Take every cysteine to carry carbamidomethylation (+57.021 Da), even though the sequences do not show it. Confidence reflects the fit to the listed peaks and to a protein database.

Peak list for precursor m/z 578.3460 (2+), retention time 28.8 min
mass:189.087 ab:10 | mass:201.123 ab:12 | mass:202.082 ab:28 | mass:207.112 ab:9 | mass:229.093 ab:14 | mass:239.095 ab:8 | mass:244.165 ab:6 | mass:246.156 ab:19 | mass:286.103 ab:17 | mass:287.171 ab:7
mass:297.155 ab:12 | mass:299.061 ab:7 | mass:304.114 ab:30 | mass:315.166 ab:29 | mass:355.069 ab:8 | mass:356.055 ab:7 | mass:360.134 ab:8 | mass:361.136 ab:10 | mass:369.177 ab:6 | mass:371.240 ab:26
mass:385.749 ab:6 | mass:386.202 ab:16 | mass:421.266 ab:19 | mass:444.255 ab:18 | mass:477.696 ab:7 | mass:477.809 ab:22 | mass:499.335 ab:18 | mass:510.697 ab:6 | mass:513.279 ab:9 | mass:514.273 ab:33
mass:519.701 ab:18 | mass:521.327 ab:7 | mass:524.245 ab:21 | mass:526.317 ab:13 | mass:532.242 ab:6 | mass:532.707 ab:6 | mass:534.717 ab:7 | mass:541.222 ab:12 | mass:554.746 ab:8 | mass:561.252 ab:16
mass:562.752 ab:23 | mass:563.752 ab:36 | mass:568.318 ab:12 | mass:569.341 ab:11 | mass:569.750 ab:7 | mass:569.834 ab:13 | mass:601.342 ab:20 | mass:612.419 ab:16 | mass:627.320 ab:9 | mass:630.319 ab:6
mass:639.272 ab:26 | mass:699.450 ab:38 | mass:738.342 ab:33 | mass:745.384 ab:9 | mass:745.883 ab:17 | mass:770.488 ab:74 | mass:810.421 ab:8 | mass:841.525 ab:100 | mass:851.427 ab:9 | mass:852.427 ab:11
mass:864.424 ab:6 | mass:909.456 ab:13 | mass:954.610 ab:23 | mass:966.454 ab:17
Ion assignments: y3 at 371.240; y4 at 499.335; y5 at 612.419; y6 at 699.450; y7 at 770.488; y7^2+ at 385.749; y8 at 841.525; y8^2+ at 421.266; y9 at 954.610; y9^2+ at 477.809; y10^2+ at 521.327; b2 at 202.082; b3 at 315.166; b4 at 386.202; b3-H2O at 297.155; b4-NH3 at 369.177; a3 at 287.171; precursor-H2O^2+ at 569.341; precursor-NH3^2+ at 569.834; int. SL at 201.123
Candidate peptides:
- NSLAASLKPVR (0.99)
Intensity explained: 45%
Cleavages seen: 8 of 10
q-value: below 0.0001
From protein: Exocyst complex protein EXO70 (CTHT_0034090, G0S641)
Protein positions: 342-352
Species: Chaetomium thermophilum
Precursor neutral mass: 1154.677 Da
Stretches of unproven order: P9-R11

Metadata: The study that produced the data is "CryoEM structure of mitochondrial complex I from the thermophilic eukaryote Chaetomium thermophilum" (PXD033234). The sample comes from Thermochaetoides thermophila. The enzyme used for digestion was trypsin. MS/MS on Orbitrap Fusion Lumos, fragmentation by HCD.